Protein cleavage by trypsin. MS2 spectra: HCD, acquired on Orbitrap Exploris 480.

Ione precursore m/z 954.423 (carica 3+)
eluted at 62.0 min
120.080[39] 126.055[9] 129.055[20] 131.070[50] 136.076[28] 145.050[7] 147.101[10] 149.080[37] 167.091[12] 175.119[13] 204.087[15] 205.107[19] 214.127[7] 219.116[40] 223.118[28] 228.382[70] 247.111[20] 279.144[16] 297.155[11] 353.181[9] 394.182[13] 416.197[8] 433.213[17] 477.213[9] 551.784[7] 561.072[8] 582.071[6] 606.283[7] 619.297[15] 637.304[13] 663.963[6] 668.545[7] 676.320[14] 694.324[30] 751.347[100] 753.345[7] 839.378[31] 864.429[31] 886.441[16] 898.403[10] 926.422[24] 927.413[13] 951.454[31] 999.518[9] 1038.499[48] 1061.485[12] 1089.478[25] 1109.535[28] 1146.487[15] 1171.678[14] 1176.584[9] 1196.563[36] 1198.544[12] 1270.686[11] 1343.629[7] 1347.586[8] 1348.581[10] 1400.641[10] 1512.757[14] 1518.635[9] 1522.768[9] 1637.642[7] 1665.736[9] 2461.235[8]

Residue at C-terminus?
Residue: arginine (R).

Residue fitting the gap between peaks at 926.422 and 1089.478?
The interval measures 163.056 and matches tyrosine (Y), residue mass 163.063.

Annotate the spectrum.
175.119 y1 +R; 433.213 y5; 637.304 y7 +GF; 694.324 y8 +G; 751.347 y9 +G; 864.429 y10 +L; 951.454 y11 +S; 1038.499 y12 +S; 1109.535 y13 +A; 1196.563 y14 +S; 1343.629 y15 +F; 1400.641 y16 +G; 214.127 b2 +RG; 619.297 b7; 676.320 b8 +G; 839.378 b9 +Y; 926.422 b10 +S; 1089.478 b11 +Y; 1146.487 b12 +G; 1347.586 b15 +GGS; 1518.635 b18 +GGG; 1665.736 b19 +F; 1061.485 a11; 120.080 immonium F; 136.076 immonium Y; 1348.581 b15 13C

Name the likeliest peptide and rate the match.
1) RGGGGSFGYSYGGGSGGGFSASSLGGGFGGGSR (prob. 99%)

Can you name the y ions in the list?
y1, y5, y7, y8, y9, y10, y11, y12, y13, y14, y15 and y16.

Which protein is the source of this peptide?
Keratin, type I cytoskeletal 9 (KRT9, P35527, Homo sapiens), residues 63 to 95.

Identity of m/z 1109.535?
What appears at m/z 1109.535 is y13, namely the last 13 residues (ASSLGGGFGGGSR), charge 1+.